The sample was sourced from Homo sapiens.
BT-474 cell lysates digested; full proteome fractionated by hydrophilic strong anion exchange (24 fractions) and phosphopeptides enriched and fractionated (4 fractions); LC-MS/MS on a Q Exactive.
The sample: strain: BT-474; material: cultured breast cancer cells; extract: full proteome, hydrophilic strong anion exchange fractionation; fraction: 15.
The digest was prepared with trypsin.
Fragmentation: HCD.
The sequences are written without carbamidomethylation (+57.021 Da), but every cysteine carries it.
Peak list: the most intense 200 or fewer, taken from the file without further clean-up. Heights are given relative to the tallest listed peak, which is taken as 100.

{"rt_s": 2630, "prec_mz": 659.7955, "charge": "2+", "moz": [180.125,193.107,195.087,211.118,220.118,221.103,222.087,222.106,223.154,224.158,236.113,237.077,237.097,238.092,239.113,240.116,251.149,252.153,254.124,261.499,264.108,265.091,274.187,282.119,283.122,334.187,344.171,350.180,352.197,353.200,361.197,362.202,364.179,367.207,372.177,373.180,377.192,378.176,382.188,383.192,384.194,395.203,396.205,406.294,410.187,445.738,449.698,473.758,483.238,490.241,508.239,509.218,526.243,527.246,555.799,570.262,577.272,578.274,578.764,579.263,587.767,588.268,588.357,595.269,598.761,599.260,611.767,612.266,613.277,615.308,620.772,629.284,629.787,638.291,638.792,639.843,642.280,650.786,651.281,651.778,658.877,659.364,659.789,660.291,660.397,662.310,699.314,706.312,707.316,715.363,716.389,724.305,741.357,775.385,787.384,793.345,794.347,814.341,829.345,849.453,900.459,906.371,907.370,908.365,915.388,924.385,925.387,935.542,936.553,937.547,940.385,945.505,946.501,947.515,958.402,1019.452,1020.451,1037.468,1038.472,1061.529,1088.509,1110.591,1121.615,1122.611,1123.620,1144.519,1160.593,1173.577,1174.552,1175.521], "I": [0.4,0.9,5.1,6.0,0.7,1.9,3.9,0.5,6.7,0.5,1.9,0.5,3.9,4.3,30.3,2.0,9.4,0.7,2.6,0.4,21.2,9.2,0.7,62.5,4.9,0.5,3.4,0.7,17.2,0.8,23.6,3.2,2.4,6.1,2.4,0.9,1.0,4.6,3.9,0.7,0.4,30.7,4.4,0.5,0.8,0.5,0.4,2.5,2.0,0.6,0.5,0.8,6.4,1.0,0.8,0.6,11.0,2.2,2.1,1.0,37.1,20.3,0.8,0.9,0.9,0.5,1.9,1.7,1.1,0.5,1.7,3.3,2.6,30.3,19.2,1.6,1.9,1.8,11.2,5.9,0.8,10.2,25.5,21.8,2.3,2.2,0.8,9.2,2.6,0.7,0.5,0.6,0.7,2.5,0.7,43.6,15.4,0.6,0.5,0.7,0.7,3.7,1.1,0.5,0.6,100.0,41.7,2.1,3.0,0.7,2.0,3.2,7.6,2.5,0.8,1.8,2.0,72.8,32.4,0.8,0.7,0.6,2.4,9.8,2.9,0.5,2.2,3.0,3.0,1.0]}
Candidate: [Carbamyl]-THLMSESEWR
Match confidence: 0.99
Mods: carbamylation on the N-terminus; Elemental formula: C55H83N17O19S; Precursor mass error: -0.6 ppm; Backbone bonds with an ion: 8 of 9; Protein: Cyclin-dependent kinases regulatory subunit 1 (CKS1B, P61024); Protein positions: 35-44; Taxon: Homo sapiens; Measured neutral mass: 1317.576 Da; Stretches of unproven order: W9-R10
Labelled peaks: 223.154 -> HL-CO internal, 224.158 -> HL-CO internal 13C, 251.149 -> HL internal, 252.153 -> HL internal 13C, 254.124 -> a2, 264.108 -> b2-H2O, 282.119 -> b2, 283.122 -> b2 13C, 344.171 -> y2-NH3, 361.197 -> y2, 362.202 -> y2 13C, 367.207 -> a3, 377.192 -> b3-H2O, 382.188 -> HLM internal, 383.192 -> HLM internal 13C, 384.194 -> HLM internal 13C2, 395.203 -> b3, 396.205 -> b3 13C, 490.241 -> y3, 526.243 -> b4, 527.246 -> b4 13C, 577.272 -> y4, 578.274 -> y4 13C, 578.764 -> y9-H2O^2+, 579.263 -> y9-H2O^2+ 13C, 587.767 -> y9^2+, 588.268 -> y9^2+ 13C, 595.269 -> b5-H2O, 613.277 -> b5, 650.786 -> precursor-H2O^2+, 651.281 -> precursor-NH3^2+, 651.778 -> precursor-NH3^2+ 13C, 706.312 -> y5, 707.316 -> y5 13C, 724.305 -> b6-H2O, 793.345 -> y6, 794.347 -> y6 13C, 829.345 -> b7, 906.371 -> y7-H2O, 907.370 -> y7-H2O 13C, 924.385 -> y7, 925.387 -> y7 13C, 940.385 -> b8-H2O, 1019.452 -> y8-H2O, 1020.451 -> y8-NH3, 1037.468 -> y8, 1038.472 -> y8 13C